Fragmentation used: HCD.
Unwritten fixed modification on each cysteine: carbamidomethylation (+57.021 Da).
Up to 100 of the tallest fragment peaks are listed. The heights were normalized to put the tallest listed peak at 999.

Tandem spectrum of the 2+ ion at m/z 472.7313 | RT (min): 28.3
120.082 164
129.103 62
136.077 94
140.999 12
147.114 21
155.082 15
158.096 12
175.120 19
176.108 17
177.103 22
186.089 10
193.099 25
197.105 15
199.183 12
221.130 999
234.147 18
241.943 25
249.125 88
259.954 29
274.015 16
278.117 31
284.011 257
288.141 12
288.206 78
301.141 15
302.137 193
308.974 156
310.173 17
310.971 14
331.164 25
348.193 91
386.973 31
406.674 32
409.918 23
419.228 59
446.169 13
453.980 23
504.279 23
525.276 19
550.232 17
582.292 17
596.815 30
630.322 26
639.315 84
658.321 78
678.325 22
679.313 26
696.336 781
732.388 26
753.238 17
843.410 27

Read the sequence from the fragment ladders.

The neutral mass calculated from the precursor m/z 472.7313 and charge 2+ is 943.448 Da.

From the C-terminus, the y series, with water plus one proton (19.018) as its origin:
y1 147.114: +128.096 = K
y2 234.147: +87.033 = S
y3 348.193: +114.046 = N
y4 419.228: +71.035 = A
y5 582.292: +163.064 = Y
y6 639.315: +57.023 = G
y7 696.336: +57.021 = G
y8 843.410: +147.074 = F
From: last y ion; to: whole peptide (MH+); difference: 101.05 = T

Peptide matched to the spectrum: TFGGYANSK, computed mass 943.440 Da.

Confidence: 99%
Fragment matches:
immonium F: 120.082
y1-H2O: 129.103
immonium Y: 136.077
y1: 147.114
AN internal: 186.089
a2: 221.130
y2: 234.147
b2: 249.125
GGY internal: 278.117
y3-NH3: 331.164
y3: 348.193
y4: 419.228
y5: 582.292
y6: 639.315
y7-H2O: 678.325
y7-NH3: 679.313
y7: 696.336
y8: 843.410